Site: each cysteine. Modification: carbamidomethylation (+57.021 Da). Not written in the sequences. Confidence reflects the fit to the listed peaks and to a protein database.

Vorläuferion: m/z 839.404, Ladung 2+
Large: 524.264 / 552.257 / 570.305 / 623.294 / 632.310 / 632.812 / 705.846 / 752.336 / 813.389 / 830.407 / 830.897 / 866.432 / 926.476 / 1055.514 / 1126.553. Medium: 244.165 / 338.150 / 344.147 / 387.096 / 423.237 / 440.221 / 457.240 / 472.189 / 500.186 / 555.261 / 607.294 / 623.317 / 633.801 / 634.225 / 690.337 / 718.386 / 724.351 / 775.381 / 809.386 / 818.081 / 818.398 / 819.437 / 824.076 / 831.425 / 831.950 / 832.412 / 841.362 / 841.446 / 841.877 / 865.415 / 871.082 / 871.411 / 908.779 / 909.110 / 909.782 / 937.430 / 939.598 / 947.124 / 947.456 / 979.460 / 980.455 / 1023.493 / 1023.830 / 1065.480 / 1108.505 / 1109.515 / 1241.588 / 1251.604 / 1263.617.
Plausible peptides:
1) [-18.0106]-EGVFHAELNEFFTR - likely
Measured neutral mass: 1676.793 Da
Labelled peaks: y3 at 423.237, a5 at 524.264, b5 at 552.257, y9-NH3²⁺ at 555.261, y4 at 570.305, b6 at 623.294, y10²⁺ at 632.310, y10²⁺ 13C at 632.812, y11²⁺ at 705.846, b7 at 752.336, y13-NH3²⁺ at 775.381, y6 at 813.389, parent-H2O²⁺ at 830.407, parent-NH3²⁺ at 830.897, b8 at 865.415, y7 at 926.476, b9 at 979.460, y8 at 1055.514, b10 at 1108.505, b10 13C at 1109.515, y9 at 1126.553, y10 at 1263.617

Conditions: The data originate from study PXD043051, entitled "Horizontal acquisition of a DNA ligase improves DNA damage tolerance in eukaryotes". The analysed material came from Adineta vaga. Soluble protein extraction by Dounce lysis, dialysis, FASP tryptic digestion, nanoUHPLC (C18 25 cm) on timsTOF Pro (Bruker) nanoLC-MS/MS. The sample: material: whole animal soluble protein extract. Protease used: trypsin. Mass spectrometer used: timsTOF Pro.